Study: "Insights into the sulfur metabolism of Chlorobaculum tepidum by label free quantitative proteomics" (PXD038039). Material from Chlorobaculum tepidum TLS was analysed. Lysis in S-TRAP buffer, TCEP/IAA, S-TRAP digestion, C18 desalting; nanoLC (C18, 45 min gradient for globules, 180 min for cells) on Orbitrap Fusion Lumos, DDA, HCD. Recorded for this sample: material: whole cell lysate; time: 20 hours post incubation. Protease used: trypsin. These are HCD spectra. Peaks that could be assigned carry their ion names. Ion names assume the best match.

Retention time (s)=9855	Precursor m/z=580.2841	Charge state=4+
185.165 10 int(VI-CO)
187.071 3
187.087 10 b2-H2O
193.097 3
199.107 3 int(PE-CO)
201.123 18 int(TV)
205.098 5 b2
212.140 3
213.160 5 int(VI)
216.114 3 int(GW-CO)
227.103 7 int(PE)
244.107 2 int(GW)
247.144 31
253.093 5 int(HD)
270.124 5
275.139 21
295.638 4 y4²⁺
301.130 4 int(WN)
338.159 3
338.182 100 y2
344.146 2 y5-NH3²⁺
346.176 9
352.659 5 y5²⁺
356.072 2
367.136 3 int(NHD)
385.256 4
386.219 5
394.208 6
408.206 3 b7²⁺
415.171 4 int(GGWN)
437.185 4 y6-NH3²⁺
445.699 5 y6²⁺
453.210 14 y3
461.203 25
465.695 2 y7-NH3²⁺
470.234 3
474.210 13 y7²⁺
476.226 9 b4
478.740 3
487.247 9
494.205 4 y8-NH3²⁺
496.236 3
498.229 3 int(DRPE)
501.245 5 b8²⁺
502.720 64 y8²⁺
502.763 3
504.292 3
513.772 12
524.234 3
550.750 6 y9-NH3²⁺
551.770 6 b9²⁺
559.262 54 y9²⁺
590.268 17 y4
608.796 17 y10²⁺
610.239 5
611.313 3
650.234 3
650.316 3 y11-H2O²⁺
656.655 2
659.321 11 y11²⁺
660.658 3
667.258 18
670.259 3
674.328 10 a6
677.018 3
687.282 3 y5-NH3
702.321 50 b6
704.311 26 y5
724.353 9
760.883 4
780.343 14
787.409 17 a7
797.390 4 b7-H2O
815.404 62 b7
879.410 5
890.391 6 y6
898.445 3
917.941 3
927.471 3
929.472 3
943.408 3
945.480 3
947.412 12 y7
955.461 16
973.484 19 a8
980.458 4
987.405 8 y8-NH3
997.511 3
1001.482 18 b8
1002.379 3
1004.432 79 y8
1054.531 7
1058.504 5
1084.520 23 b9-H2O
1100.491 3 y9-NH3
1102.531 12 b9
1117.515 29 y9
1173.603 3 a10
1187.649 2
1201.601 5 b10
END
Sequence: GFDRPELWTVIGGWNHDYR
Match confidence: secure
Monoisotopic mass: 2317.1028 Da | Mass error: +1.9 ppm | Explained intensity: 74% | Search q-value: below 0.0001 | Taxon: Chlorobaculum tepidum | Order not shown by the fragments: G1-F2, D3-R4, P5-E6, Y18-R19